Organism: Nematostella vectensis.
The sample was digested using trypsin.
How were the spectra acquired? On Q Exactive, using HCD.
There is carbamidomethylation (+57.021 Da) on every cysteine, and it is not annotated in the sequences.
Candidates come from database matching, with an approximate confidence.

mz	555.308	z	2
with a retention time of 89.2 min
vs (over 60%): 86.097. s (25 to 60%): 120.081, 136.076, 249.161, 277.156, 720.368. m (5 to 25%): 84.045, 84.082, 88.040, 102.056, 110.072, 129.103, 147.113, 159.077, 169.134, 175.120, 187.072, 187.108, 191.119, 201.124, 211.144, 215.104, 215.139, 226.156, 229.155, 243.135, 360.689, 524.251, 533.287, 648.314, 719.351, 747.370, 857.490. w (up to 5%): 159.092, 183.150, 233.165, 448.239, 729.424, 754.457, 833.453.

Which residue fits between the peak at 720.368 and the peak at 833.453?
The spacing of 113.085 matches leucine or isoleucine (L/I), whose residue mass is 113.084.

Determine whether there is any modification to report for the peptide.
No reportable modification.

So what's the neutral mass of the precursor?
M = (m/z − 1.00728) × 2 = 1108.601 Da.

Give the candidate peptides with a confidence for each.
LYIPVYADR, very high, 98%

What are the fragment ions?
ion	m/z
immonium L/I	86.097
y6	720.368
a2	249.161
immonium Y	136.076
b2	277.156
y1	175.120
y6++	360.689
y4	524.251
int AD	187.072
immonium D	88.040
int AD-CO	159.077
int IP	211.144
y7	833.453
int IP-CO	183.150